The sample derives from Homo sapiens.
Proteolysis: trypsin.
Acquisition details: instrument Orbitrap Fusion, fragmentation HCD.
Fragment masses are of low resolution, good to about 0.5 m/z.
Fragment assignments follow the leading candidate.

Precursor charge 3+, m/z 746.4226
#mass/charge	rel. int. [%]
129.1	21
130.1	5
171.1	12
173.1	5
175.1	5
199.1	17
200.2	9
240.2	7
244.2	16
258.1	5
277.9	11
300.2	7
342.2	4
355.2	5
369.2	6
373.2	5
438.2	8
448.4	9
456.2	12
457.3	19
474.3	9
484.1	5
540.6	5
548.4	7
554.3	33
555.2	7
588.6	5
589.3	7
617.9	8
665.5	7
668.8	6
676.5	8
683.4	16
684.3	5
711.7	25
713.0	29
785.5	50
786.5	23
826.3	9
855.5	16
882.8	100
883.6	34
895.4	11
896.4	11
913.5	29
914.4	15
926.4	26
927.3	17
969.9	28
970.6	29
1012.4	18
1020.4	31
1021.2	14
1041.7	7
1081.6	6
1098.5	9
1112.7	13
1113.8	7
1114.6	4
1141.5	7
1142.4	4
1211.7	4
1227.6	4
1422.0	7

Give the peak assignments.
171.1 -> a2+, 175.1 -> y1+, 199.1 -> b2+, 300.2 -> b3+, 355.2 -> y3-H2O+, 369.2 -> b4-H2O+, 373.2 -> y3+, 456.2 -> b5-H2O+ or y4-H2O+, 474.3 -> y4+ or b5+, 554.3 -> b12-H2O++, 617.9 -> y18+++, 711.7 -> y13++, 713.0 -> y21+++, 785.5 -> y7+, 786.5 -> y7+ M+1, 882.8 -> y17++ or b18++, 895.4 -> b10-H2O+, 913.5 -> b10+ or y8+, 926.4 -> y18++, 969.9 -> y19++, 1020.4 -> y20++, 1041.7 -> y9+, 1112.7 -> y10+, 1113.8 -> y10+ M+1, 1211.7 -> y11+, 1422.0 -> y13+

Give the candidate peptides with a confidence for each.
TPTSSPASSPLVAKKPLTTTPR (0.99)

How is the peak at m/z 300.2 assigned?
The peak at m/z 300.2 comes from b3+, that is, the first 3 residues (TPT), charge 1+.